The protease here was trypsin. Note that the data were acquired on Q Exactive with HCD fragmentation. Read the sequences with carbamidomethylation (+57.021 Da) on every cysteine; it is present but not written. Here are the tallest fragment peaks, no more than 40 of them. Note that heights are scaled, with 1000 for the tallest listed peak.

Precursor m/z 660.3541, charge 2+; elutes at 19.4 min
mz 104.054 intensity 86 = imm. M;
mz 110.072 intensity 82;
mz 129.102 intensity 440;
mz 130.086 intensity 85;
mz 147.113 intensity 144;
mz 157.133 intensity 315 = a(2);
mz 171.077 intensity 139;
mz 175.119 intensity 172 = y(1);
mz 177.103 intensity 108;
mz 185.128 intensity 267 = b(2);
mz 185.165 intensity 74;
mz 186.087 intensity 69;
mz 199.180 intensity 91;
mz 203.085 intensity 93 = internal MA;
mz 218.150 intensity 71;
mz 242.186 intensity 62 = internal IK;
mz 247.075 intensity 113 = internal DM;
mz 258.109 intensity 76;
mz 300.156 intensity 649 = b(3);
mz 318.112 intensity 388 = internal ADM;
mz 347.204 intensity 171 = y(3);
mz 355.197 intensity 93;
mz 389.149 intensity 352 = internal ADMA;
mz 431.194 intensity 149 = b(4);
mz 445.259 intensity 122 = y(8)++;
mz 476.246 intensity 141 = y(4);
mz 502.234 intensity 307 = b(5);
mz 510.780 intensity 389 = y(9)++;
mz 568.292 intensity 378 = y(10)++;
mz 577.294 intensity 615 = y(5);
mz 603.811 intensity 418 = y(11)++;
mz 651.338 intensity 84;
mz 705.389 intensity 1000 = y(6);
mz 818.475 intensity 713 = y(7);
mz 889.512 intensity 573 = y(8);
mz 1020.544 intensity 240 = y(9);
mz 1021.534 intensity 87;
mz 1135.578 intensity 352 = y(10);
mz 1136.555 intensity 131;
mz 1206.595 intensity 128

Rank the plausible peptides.
IADMAIKTETAR 0.99

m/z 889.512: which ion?
m/z 889.512 = y(8); the last 8 residues (AIKTETAR), charge 1+.

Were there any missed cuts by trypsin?
Yes: after K7 (1 in all).